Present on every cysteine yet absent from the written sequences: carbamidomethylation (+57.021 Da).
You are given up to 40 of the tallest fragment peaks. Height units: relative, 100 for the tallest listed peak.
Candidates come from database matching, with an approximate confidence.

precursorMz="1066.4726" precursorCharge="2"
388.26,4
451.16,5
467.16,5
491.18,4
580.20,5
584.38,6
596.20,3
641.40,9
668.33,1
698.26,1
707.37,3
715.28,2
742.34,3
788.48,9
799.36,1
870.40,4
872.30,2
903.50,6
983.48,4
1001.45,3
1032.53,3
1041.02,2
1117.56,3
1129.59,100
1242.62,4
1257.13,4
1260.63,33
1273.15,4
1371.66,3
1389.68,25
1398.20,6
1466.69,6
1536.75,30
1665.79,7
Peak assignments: b3 467.16, y6 584.38, b4 596.20, y7 641.40, y8 788.48, y9 903.50, y10 1032.53, y11 1129.59, y12-H2O 1242.62, y12 1260.63, y13-H2O 1371.66, y13 1389.68, y14 1536.75, y15 1665.79
Top candidate: YE(+14.02)CEFEMPEDFGPVGAIK (85%)
Modifications: methylation on E2 | Chemical formula: C96H138N20O31S2 | Calculated monoisotopic mass: 2130.9278 Da | Error: +1.3 ppm | Matched intensity: 78% | Bond coverage: 10 of 17 | Neutral mass: 2130.931 Da | Residues the ladder does not order: Y1-C3, P13-K18

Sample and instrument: The material is from Arabidopsis thaliana. Sample details: strain: Col-0; time: 2.5 weeks growth; medium: soil, 16 hour photoperiod. The peptides come from proteins digested with trypsin. Instrument of acquisition: Q Exactive.